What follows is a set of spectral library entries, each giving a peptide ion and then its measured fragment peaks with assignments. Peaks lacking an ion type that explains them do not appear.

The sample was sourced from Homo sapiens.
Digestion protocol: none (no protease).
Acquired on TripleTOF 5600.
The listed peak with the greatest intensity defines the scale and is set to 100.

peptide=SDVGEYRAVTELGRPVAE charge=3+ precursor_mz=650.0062
148.0580 10 y1
175.0670 7 a2
203.0660 15 b2
219.0900 5 y2
415.2160 8 y4
488.2020 4 b5
628.3370 22 y6
660.8210 4 b12 2+
741.4230 5 y7
823.9390 100 y15 2+
870.4690 9 y8
873.4890 22 y16 2+
878.3990 11 b8
900.9670 8 b17 2+
971.5200 10 y9
977.4610 9 b9
1070.5800 4 y10
1078.5150 8 b10
1141.6429 5 y11
1207.5630 8 b11
1320.6851 5 b12
1460.7791 8 y13
1589.8500 10 y14
1628.8870 13 y15-H2O
1646.8350 50 y15
1745.9240 18 y16
Confidence in the match: firm, 99%

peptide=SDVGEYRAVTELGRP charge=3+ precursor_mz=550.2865
136.0730 24 immonium Y
175.0660 24 a2
203.0620 72 b2
284.1190 8 b3-H2O
302.1360 21 b3
329.1950 28 y3
341.1540 8 b4-H2O
359.1570 8 b4
442.2840 46 y4
506.2410 15 internal GEYR
571.3250 32 y5
672.3650 57 y6
674.3670 100 y12 2+
723.8780 14 y13 2+
771.4300 8 y7
842.4680 17 y8
878.4110 13 b8
949.4780 14 a9
977.4680 15 b9
998.6040 9 y9
1161.6429 31 y10
1290.6840 23 y11
1446.7860 53 y13
1561.8030 15 y14
Confidence in the match: firm, 99%

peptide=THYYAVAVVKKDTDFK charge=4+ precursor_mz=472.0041
129.1020 18 y1-H2O
136.0740 4 immonium Y
239.1120 15 b2
270.1880 2 internal VAV
294.1860 12 y2
384.1730 2 b3-H2O
402.1850 12 b3
455.3310 2 internal VVKK
565.2390 8 b4
575.8250 10 y10 2+
580.2970 4 b15 3+
608.2940 8 a5
618.2810 4 b5-H2O
625.3720 6 y11 2+
636.2820 10 b5
735.3380 7 b6
735.3650 4 y6-H2O
753.3820 5 y6
806.3830 3 b7
881.4910 5 y7
980.5480 10 y8
1079.6219 10 y9
1150.6801 30 y10
1249.6980 5 y11
1320.7280 6 y12
1766.9280 5 y15-NH3
1885.0100 100 p
Confidence in the match: firm, 99%

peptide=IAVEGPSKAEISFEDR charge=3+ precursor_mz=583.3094
157.1320 51 a2
185.1260 38 b2
286.1370 31 internal VEG
290.1400 31 y2
413.2470 18 b4
419.2000 23 y3
566.2530 26 y4
639.8120 31 y11 2+
653.2890 39 y5
668.3330 100 y12 2+
732.8700 65 y13 2+
766.3800 42 y6
782.3880 28 y14 2+
874.4600 22 p 2+
895.4270 46 y7
966.4580 35 y8
982.5200 41 b10
1094.5730 30 y9
1278.6100 26 y11
1446.6840 36 y13-H2O
1464.7531 55 y13
1634.7990 64 y15
Confidence in the match: firm, 99%